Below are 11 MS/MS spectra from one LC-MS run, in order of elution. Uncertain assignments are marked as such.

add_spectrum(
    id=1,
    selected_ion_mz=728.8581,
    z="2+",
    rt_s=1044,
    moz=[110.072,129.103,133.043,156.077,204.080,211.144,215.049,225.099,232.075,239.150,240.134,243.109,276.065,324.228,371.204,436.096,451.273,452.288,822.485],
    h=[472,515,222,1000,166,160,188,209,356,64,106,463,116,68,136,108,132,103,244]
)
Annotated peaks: imm. H 110.072 | imm. C(cam) 133.043 | y1+ 156.077 | a2+ 204.080 | internal PL 211.144 | y2-H2O+ 225.099 | b2+ 232.075 | y2+ 243.109 | internal C[Carbamidomethyl]D 276.065 | internal PLL 324.228 | y3+ 371.204 | internal C[Carbamidomethyl]C[Carbamidomethyl]D 436.096 | internal PLLQ 452.288 | y7+ 822.485
Leading candidate: AC[Carbamidomethyl]C[Carbamidomethyl]DKPLLQKSH (confidence 90%)

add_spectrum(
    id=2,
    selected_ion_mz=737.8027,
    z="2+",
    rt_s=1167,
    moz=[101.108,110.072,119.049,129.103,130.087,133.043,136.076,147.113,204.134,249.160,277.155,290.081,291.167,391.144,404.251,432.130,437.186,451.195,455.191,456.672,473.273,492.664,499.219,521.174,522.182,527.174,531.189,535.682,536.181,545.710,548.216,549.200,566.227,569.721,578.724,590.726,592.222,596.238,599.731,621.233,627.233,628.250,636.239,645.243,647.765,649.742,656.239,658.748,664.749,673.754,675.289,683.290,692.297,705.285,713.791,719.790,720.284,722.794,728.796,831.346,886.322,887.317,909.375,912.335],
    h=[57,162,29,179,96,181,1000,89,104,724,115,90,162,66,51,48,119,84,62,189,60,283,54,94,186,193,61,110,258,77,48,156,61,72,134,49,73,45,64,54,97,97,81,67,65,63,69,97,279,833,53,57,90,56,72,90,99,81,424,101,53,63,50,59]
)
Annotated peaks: imm. K 101.108 | imm. H 110.072 | y1-H2O+ 129.103 | y1-NH3+ 130.087 | imm. C(cam) 133.043 | imm. Y 136.076 | y1+ 147.113 | y2+ 204.134 | a2+ 249.160 | b2+ 277.155 | internal C[Carbamidomethyl]E 290.081 | y3+ 291.167 | y4+ 404.251 | b3+ 437.186 | y8++ 455.191 | y5-H2O+ 473.273 | b7++ 492.664 | b8-H2O++ 527.174 | b8++ 536.181 | b4-H2O+ 548.216 | b4+ 566.227 | y10-H2O++ 590.726 | y10++ 599.731 | y6-NH3+ 627.233 | b10++ 636.239 | b11-NH3++ 656.239 | b11++ 664.749 | precursor-H2O++ 728.796 | b6+ 831.346 | y8+ 909.375
Leading candidate: YIC[Carbamidomethyl]EHQDSISGK with a calcium ion in place of two protons (+37.947 Da); the site is not settled (confidence 90%)

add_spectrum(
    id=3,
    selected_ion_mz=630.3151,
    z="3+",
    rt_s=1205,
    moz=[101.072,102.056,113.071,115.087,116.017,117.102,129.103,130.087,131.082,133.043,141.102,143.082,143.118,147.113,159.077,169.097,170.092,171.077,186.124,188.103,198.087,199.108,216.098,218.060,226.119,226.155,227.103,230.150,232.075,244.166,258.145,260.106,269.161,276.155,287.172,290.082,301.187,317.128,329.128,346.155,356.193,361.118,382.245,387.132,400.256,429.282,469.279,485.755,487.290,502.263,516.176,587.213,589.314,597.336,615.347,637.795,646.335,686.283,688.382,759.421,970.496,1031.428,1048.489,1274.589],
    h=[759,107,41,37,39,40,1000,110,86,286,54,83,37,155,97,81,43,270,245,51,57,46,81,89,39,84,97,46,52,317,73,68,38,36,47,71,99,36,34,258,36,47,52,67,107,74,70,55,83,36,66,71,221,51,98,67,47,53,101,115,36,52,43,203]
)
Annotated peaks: imm. E 102.056 | y1-H2O+ 129.103 | y1-NH3+ 130.087 | a2+ 131.082 | imm. C(cam) 133.043 | y1+ 147.113 | b2+ 159.077 | a3+ 188.103 | b3-H2O+ 198.087 | b3+ 216.098 | y2-H2O+ 226.155 | y2+ 244.166 | internal VC[Carbamidomethyl]G 317.128 | internal C[Carbamidomethyl]GK 346.155 | internal C[Carbamidomethyl]EA 361.118 | internal TK[Carbamidomethyl]L-H2O 382.245 | internal PEC[Carbamidomethyl] 387.132 | internal TK[Carbamidomethyl]L 400.256 | y4+ 429.282 | b5+ 502.263 | internal PEC[Carbamidomethyl]E 516.176 | internal PEC[Carbamidomethyl]EA 587.213 | y5+ 589.314 | b6-H2O+ 597.336 | b6+ 615.347 | y11++ 637.795 | internal PEC[Carbamidomethyl]EAV 686.283 | y6+ 688.382 | y7+ 759.421 | y9+ 1048.489 | y11+ 1274.589
Leading candidate: ASGTK[Carbamidomethyl]LPEC[Carbamidomethyl]EAVC[Carbamidomethyl]GKPK (confidence 40%) or [Carbamidomethyl]-ASGTKLPEC[Carbamidomethyl]EAVC[Carbamidomethyl]GKPK (confidence 30%) or another sequence or form (confidence 30%)
The site of the modification is ambiguous.

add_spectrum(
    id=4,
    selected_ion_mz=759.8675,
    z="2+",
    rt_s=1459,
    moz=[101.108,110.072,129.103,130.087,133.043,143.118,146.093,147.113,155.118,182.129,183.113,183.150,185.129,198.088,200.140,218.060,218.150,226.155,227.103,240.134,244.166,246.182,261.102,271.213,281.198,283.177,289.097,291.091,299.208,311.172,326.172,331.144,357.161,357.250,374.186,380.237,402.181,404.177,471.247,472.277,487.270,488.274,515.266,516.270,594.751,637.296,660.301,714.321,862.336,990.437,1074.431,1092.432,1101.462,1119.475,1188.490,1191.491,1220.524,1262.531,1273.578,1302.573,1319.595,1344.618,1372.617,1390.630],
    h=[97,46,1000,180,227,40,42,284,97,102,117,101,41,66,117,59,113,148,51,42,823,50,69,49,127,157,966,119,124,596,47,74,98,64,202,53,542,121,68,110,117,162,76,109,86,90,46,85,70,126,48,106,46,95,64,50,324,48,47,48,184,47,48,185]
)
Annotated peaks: a1+ 101.108 | y1-H2O+ 129.103 | y1-NH3+ 130.087 | imm. C(cam) 133.043 | y1+ 147.113 | b2-H2O+ 182.129 | b2-NH3+ 183.113 | b2+ 200.140 | y2+ 218.150 | a3+ 271.213 | b3-H2O+ 281.198 | b3+ 299.208 | b10++ 594.751 | y11++ 660.301 | y8+ 990.437 | y9-H2O+ 1101.462 | y9+ 1119.475 | b10+ 1188.490 | y10+ 1220.524 | y11-NH3+ 1302.573 | y11+ 1319.595 | a12+ 1344.618 | b12+ 1372.617 | y12+ 1390.630
Leading candidate: KAVTEFESC[Carbamidomethyl]NLAK plus a sodium ion in place of a proton (+21.982 Da), site not determined (confidence 90%)

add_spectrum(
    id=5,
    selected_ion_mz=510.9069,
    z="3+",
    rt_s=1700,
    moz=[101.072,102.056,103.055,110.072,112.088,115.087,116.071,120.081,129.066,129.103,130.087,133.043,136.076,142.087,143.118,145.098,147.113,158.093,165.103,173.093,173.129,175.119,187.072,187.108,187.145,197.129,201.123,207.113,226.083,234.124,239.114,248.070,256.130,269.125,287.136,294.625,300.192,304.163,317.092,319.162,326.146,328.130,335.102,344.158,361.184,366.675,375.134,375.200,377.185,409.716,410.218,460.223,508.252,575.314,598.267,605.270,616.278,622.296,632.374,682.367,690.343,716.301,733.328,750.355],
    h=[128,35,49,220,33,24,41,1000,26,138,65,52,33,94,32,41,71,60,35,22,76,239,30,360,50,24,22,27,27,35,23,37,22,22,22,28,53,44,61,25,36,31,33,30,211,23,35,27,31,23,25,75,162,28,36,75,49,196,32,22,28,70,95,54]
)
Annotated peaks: imm. Q 101.072 | imm. E 102.056 | imm. R-NH3 112.088 | imm. F 120.081 | imm. C(cam) 133.043 | b2-NH3++ 142.087 | y1-NH3+ 158.093 | y1+ 175.119 | internal GE 187.072 | internal C[Carbamidomethyl]S 248.070 | y2-NH3+ 287.136 | b2+ 300.192 | y2+ 304.163 | internal C[Carbamidomethyl]SS-H2O 317.092 | internal C[Carbamidomethyl]SS 335.102 | y3-NH3+ 344.158 | y3+ 361.184 | y6-H2O++ 366.675 | b3+ 460.223 | y4+ 508.252 | y5-NH3+ 605.270 | b5-H2O+ 616.278 | y5+ 622.296 | y6-NH3+ 733.328 | y6+ 750.355
Leading candidate: LK[Carboxymethyl]C[Carbamidomethyl]SSFQNFGER (confidence 70%) or another sequence or form (confidence 30%)

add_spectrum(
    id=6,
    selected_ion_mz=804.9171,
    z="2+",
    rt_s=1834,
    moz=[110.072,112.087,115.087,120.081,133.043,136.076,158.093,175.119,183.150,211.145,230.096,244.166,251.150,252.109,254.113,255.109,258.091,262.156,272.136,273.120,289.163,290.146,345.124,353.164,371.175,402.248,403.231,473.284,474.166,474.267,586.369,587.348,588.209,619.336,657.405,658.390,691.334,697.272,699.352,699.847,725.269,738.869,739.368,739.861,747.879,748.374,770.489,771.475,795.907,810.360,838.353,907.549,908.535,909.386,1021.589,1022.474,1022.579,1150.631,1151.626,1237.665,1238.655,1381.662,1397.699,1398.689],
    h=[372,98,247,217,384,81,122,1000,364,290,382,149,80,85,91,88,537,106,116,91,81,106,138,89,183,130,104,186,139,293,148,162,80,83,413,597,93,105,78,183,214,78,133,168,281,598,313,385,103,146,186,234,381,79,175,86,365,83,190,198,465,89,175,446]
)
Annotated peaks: imm. H 110.072 | imm. R-NH3 112.087 | imm. C(cam) 133.043 | y1-NH3+ 158.093 | y1+ 175.119 | a2+ 183.150 | b2+ 211.145 | internal PC[Carbamidomethyl]-CO 230.096 | internal HL 251.150 | internal NH 252.109 | internal PC[Carbamidomethyl] 258.091 | y2-H2O+ 272.136 | y2-NH3+ 273.120 | y2+ 290.146 | internal PC[Carbamidomethyl]S 345.124 | b3-H2O+ 353.164 | b3+ 371.175 | y3+ 403.231 | internal PC[Carbamidomethyl]SE 474.166 | y4+ 474.267 | y5+ 587.348 | internal PC[Carbamidomethyl]SEN 588.209 | y6+ 658.390 | y12-NH3++ 691.334 | y12++ 699.847 | internal PC[Carbamidomethyl]SENH 725.269 | y13-H2O++ 739.368 | y13-NH3++ 739.861 | y13++ 748.374 | y7+ 771.475 | precursor-H2O++ 795.907 | a7+ 810.360 | b7+ 838.353 | y8+ 908.535 | b9+ 1022.474 | y9+ 1022.579 | y10+ 1151.626 | y11+ 1238.655 | y12-NH3+ 1381.662 | y12+ 1398.689
Leading candidate: LPC[Carbamidomethyl]SENHLALALN[Deamidated]R (confidence 90%)

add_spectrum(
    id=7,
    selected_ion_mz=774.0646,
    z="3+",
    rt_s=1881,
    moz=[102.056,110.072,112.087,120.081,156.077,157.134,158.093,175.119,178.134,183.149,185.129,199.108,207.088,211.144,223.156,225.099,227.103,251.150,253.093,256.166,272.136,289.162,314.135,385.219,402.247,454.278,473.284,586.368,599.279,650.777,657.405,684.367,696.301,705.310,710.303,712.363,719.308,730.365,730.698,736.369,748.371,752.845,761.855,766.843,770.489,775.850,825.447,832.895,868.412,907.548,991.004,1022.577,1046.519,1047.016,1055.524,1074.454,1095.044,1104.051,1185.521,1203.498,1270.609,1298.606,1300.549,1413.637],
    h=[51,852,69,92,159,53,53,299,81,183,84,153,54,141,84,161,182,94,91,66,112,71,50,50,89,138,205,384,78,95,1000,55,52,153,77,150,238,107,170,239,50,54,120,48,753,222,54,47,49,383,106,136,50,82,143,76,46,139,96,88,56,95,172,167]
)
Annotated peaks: imm. E 102.056 | imm. H 110.072 | imm. R-NH3 112.087 | internal LA-CO 157.134 | y1-NH3+ 158.093 | y1+ 175.119 | a2+ 183.149 | internal LA 185.129 | internal PE-CO 199.108 | b2+ 211.144 | internal HL-CO 223.156 | internal N[Deamidated]H-CO 225.099 | internal PE 227.103 | internal HL 251.150 | internal N[Deamidated]H 253.093 | internal ALA 256.166 | y2-NH3+ 272.136 | y2+ 289.162 | internal PES 314.135 | y3-NH3+ 385.219 | y3+ 402.247 | y8++ 454.278 | y4+ 473.284 | y5+ 586.368 | internal PESER 599.279 | y6+ 657.405 | a6+ 684.367 | b6+ 712.363 | y19+++ 736.369 | y13++ 748.371 | b13-H2O++ 766.843 | y7+ 770.489 | b13++ 775.850 | b7+ 825.447 | y8+ 907.548 | y17++ 991.004 | y9+ 1022.577 | y18-H2O++ 1046.519 | y18-NH3++ 1047.016 | y18++ 1055.524 | y19-H2O++ 1095.044 | y19++ 1104.051 | a11+ 1270.609 | b11+ 1298.606 | b12+ 1413.637
Leading candidate: LPESERLPC[Carbamidomethyl]SEN[Deamidated]HLALALNR (confidence 99%)

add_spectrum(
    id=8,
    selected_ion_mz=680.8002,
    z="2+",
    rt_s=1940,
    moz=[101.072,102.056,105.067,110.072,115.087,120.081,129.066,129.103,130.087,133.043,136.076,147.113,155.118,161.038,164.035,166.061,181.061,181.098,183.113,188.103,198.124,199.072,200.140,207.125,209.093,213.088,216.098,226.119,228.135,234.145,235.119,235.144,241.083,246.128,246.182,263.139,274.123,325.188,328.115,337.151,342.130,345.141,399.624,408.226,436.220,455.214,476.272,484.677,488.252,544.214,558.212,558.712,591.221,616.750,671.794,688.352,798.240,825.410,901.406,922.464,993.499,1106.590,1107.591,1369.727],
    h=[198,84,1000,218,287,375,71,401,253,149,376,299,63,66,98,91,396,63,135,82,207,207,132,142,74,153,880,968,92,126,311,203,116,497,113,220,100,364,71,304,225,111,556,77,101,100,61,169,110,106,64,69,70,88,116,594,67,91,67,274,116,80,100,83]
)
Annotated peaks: imm. F 120.081 | y1-H2O+ 129.103 | y1-NH3+ 130.087 | a1+ 133.043 | y1+ 147.113 | a2+ 246.128 | y2+ 246.182 | b2+ 274.123 | precursor-H2O++ 671.794 | b8+ 798.240 | y9+ 901.406
Leading candidate: C[Carbamidomethyl]LADGAGDVAFVK with a calcium ion in place of two protons (+37.947 Da) (unlocalised) (confidence 40%) or another sequence or form (confidence 60%)

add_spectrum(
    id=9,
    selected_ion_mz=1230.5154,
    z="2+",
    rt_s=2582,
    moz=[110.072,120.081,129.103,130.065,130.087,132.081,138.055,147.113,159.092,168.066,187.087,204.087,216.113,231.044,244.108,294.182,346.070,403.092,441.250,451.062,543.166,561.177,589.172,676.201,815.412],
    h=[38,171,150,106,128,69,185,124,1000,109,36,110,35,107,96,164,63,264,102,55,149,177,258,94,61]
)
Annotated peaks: imm. H 110.072 | imm. F 120.081 | y1-H2O+ 129.103 | y1-NH3+ 130.087 | y1+ 147.113 | imm. W 159.092 | internal GW-CO 216.113 | b2+ 231.044 | internal GW 244.108 | y2+ 294.182 | b3+ 346.070 | b4+ 403.092 | y3+ 441.250 | a5+ 561.177 | b5+ 589.172 | b6+ 676.201 | y7+ 815.412
Leading candidate: C[Pyro-carbamidomethyl]SDGWSSDATTLDEHGAM[Oxidation]VFFK (confidence 40%) or another sequence or form (confidence 60%)

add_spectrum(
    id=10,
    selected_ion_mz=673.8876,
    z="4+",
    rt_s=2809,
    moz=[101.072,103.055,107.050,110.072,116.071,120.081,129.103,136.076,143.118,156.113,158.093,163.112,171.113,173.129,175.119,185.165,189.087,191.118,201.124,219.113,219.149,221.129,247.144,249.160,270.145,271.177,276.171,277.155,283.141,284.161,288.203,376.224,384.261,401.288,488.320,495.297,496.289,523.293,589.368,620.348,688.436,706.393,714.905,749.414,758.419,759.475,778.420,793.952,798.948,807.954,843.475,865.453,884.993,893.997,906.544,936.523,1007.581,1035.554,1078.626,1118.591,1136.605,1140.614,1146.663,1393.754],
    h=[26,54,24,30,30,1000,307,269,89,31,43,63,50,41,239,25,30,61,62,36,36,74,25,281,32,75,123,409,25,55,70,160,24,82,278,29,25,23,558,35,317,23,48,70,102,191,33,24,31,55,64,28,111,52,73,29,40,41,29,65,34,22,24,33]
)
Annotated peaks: imm. Q 101.072 | imm. F 120.081 | imm. Y 136.076 | internal VA-CO 143.118 | y1-NH3+ 158.093 | internal VA 171.113 | internal VT-CO 173.129 | y1+ 175.119 | internal TS 189.087 | internal FA-CO 191.118 | internal VT 201.124 | internal FA 219.113 | internal VF-CO 219.149 | internal VF 247.144 | a2+ 249.160 | y2-NH3+ 271.177 | internal FK 276.171 | b2+ 277.155 | internal PGQ 283.141 | y2+ 288.203 | b3+ 376.224 | y3-NH3+ 384.261 | y3+ 401.288 | y4+ 488.320 | y9-H2O++ 495.297 | internal PLRE 496.289 | b4+ 523.293 | y5+ 589.368 | y6+ 688.436 | b12-NH3++ 706.393 | b12++ 714.905 | b13-H2O++ 749.414 | b13++ 758.419 | y7+ 759.475 | b14-H2O++ 798.948 | b14++ 807.954 | b15++ 843.475 | b16-H2O++ 884.993 | b16++ 893.997 | y8+ 906.544 | y9+ 1007.581 | y10+ 1078.626 | b9+ 1146.663
Leading candidate: YLVFKPLREPGQSVATFAVTSLLR (confidence 75%) or another sequence or form (confidence 25%)

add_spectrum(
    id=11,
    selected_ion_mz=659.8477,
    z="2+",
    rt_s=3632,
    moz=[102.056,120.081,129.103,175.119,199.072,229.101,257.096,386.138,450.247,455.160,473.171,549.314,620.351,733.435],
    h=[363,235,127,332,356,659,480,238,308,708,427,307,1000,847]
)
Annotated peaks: imm. E 102.056 | imm. F 120.081 | y1+ 175.119 | a2+ 229.101 | b2+ 257.096 | b3+ 386.138 | y3+ 450.247 | b4-H2O+ 455.160 | b4+ 473.171 | y4+ 549.314 | y5+ 620.351 | y6+ 733.435
Leading candidate: C[Pyro-carbamidomethyl]IESLIAVFQR (confidence 75%) or another sequence or form (confidence 25%)

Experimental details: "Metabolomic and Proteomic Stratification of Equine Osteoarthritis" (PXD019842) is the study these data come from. The sample was prepared from Equus caballus. Recorded for this sample: material: synovial fluid; extract: native (no depletion). The digesting enzyme was trypsin. Spectra from Q Exactive.